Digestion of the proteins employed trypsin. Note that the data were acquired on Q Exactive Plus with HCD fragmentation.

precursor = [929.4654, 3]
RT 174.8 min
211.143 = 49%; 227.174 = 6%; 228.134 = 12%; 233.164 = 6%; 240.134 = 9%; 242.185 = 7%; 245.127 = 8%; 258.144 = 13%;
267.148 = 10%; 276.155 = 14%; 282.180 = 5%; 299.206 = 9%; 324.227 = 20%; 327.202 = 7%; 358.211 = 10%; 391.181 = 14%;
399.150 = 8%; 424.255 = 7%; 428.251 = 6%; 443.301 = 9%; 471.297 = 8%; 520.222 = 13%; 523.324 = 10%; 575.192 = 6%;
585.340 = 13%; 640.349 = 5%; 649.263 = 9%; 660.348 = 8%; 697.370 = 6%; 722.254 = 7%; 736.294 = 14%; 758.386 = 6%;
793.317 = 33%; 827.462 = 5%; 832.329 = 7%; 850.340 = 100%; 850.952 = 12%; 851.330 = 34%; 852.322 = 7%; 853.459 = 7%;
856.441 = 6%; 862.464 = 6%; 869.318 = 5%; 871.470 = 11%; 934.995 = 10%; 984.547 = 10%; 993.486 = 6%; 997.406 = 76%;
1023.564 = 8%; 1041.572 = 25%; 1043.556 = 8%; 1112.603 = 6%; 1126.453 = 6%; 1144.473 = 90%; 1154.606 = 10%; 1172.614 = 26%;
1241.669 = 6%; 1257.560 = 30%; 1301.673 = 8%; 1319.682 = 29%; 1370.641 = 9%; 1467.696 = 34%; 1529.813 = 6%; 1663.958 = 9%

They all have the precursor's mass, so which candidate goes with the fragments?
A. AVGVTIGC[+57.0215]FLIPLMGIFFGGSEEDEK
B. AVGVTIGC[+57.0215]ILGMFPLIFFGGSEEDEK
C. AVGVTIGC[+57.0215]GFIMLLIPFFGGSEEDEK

Choice B, AVGVTIGC[+57.0215]ILGMFPLIFFGGSEEDEK. Match counts for b and y ions: 15 for A, 22 for B and 15 for C.

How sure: 99%
Peaks accounted for:
internal PL	211.14
internal IL	227.17
b3	228.13
internal FP	245.13
y2-H2O	258.14
y2	276.16
a4	299.21
internal PLI	324.23
b4	327.20
internal FPL	358.21
y3	391.18
b5	428.25
internal FPLI	471.30
y4	520.22
b6-H2O	523.32
y5	649.26
y6	736.29
b8	758.39
y7	793.32
y8-H2O	832.33
y8	850.34
b9-H2O	853.46
b9	871.47
b10	984.55
y9	997.41
b11-H2O	1023.56
b11	1041.57
y10-H2O	1126.45
y10	1144.47
b12-H2O	1154.61
b12	1172.61
y11	1257.56
b13-H2O	1301.67
b13	1319.68
y12	1370.64
y13	1467.70
b15	1529.81